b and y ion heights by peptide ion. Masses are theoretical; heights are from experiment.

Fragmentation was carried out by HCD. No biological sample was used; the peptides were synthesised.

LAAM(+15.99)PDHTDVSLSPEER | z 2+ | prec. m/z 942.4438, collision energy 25
-----
1481.69 <100.0> <y13>
741.35 <67.6> <y13^2>
850.38 <67.6> <y15^2>
403.20 <63.5> <b4>
530.26 <37.8> <y4>
814.86 <37.8> <y14^2>
817.41 <35.1> <y7>
256.17 <31.1> <b3>
1132.55 <31.1> <y10>
617.29 <29.7> <y5>
304.16 <28.4> <y2>
916.47 <28.4> <y8>
1067.48 <24.3> <b10>
1269.61 <24.3> <y11>
752.34 <21.6> <b7>
968.41 <21.6> <b9>
1354.63 <20.3> <b13>
885.90 <17.6> <y16^2>
1031.50 <16.2> <y9>
175.12 <13.5> <y1>
1580.73 <13.5> <b15>
615.28 <12.2> <b6>
1267.60 <12.2> <b12>
635.31 <9.5> <y11^2>
730.37 <8.1> <y6>
853.39 <8.1> <b8>
185.13 <6.8> <b2>
1384.63 <6.8> <y12>
1154.51 <4.1> <b11>
1709.77 <4.1> <b16>
-----

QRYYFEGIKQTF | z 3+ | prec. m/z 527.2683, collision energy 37
-----
611.29 <100.0> <b4>
166.09 <66.0> <y1>
758.36 <38.0> <b5>
448.23 <35.0> <b3>
944.43 <25.0> <b7>
523.29 <23.0> <y4>
285.17 <17.0> <b2>
1057.51 <17.0> <b8>
887.40 <15.0> <b6>
693.39 <11.0> <y6>
267.13 <9.0> <y2>
657.34 <9.0> <b10^2>
1185.61 <6.0> <b9>
395.19 <4.0> <y3>
707.86 <4.0> <b11^2>
-----

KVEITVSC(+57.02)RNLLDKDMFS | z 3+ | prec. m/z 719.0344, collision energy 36
-----
253.12 <100.0> <y2>
228.17 <56.3> <b2>
357.21 <56.3> <b3>
964.47 <50.0> <y16^2>
764.91 <31.2> <b13^2>
843.40 <31.2> <y14^2>
886.47 <31.2> <b15^2>
594.31 <25.0> <b10^2>
707.40 <25.0> <b12^2>
1014.00 <25.0> <y17^2>
106.05 <18.7> <y1>
470.30 <18.7> <b4>
627.28 <18.7> <y5>
650.86 <18.7> <b11^2>
743.34 <18.7> <y12^2>
899.94 <18.7> <y15^2>
537.29 <12.5> <b9^2>
742.31 <12.5> <y6>
951.99 <12.5> <b16^2>
1187.62 <12.5> <b10>
828.96 <6.2> <b14^2>
855.39 <6.2> <y7>
-----

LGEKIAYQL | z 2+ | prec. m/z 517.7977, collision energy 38
-----
132.10 <100.0> <y1>
612.37 <93.0> <b6>
775.43 <63.0> <b7>
428.25 <58.0> <b4>
171.11 <35.0> <b2>
541.33 <32.0> <b5>
260.16 <17.0> <y2>
300.16 <17.0> <b3>
921.50 <11.0> <y8>
-----

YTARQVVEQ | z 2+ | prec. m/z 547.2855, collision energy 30
-----
818.45 <100.0> <b7>
147.08 <81.0> <y1>
947.49 <71.0> <b8>
719.38 <48.0> <b6>
276.12 <20.0> <y2>
829.45 <18.0> <y7>
360.20 <13.0> <b6^2>
620.32 <9.0> <b5>
930.50 <9.0> <y8>
265.12 <8.0> <b2>
492.26 <6.0> <b4>
375.19 <5.0> <y3>
474.26 <5.0> <y4>
310.66 <4.0> <b5^2>
409.73 <4.0> <b7^2>
758.42 <3.0> <y6>
465.75 <2.0> <y8^2>
-----

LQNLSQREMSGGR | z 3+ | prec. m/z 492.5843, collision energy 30
-----
617.80 <100.0> <y11^2>
681.83 <25.0> <y12^2>
504.24 <18.0> <y9^2>
560.78 <13.0> <y10^2>
242.15 <10.0> <b2>
175.12 <4.0> <y1>
356.19 <3.0> <b3>
376.19 <3.0> <y4>
460.72 <3.0> <y8^2>
507.23 <3.0> <y5>
396.69 <2.0> <y7^2>
636.28 <2.0> <y6>
-----

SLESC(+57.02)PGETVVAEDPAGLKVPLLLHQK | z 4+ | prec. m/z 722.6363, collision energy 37
-----
848.54 <100.0> <y7>
707.45 <92.0> <y13^2>
201.12 <83.0> <b2>
412.23 <56.0> <y3>
865.00 <36.0> <y16^2>
947.60 <31.0> <y8>
914.54 <30.0> <y17^2>
275.17 <25.0> <y2>
330.17 <25.0> <b3>
1075.70 <24.0> <y9>
525.31 <23.0> <y4>
577.23 <18.0> <b5>
764.96 <16.0> <y14^2>
1413.89 <15.0> <y13>
638.40 <13.0> <y5>
829.49 <12.0> <y15^2>
1245.80 <12.0> <y11>
860.35 <11.0> <b8>
417.20 <10.0> <b4>
961.39 <10.0> <b9>
147.11 <6.0> <y1>
424.77 <6.0> <y7^2>
731.30 <6.0> <b7>
1188.78 <6.0> <y10>
623.41 <5.0> <y11^2>
964.07 <5.0> <y18^2>
1316.84 <5.0> <y12>
658.92 <4.0> <y12^2>
1014.60 <4.0> <y19^2>
1060.46 <4.0> <b10>
471.97 <3.0> <y13^3>
538.35 <3.0> <y9^2>
751.48 <3.0> <y6>
771.11 <3.0> <y22^3>
1107.63 <3.0> <y21^2>
-----

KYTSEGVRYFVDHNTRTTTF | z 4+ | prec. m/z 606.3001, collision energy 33
-----
166.09 <100.0> <y1>
840.42 <72.7> <y7>
723.36 <40.9> <b12^2>
711.01 <38.7> <y18^3>
489.24 <34.1> <y8^2>
726.38 <29.6> <y6>
765.38 <29.6> <b7>
1015.49 <29.6> <y17^2>
977.48 <22.7> <y8>
267.13 <18.2> <y2>
546.76 <18.2> <y9^2>
616.31 <15.9> <b10^2>
677.33 <13.6> <y17^3>
1066.01 <13.6> <y18^2>
292.17 <11.4> <b2>
528.26 <11.4> <b13^3>
907.45 <11.4> <y15^2>
599.96 <9.1> <b15^3>
665.84 <9.1> <b11^2>
1092.51 <9.1> <y9>
605.30 <6.8> <y15^3>
609.29 <6.8> <b5>
719.36 <6.8> <b18^3>
753.04 <6.8> <b19^3>
971.97 <6.8> <y16^2>
461.24 <4.5> <b8^2>
480.25 <4.5> <b4>
542.77 <4.5> <b9^2>
596.29 <4.5> <y10^2>
-----

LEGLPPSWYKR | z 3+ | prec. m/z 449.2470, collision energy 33
-----
467.25 <100.0> <y7^2>
836.44 <36.0> <y6>
418.72 <27.0> <y6^2>
933.49 <20.0> <y7>
243.13 <12.0> <b2>
739.39 <11.0> <y5>
300.16 <9.0> <b3>
175.12 <7.0> <y1>
652.36 <6.0> <y4>
466.28 <4.0> <y3>
370.20 <2.0> <y5^2>
303.21 <1.0> <y2>
-----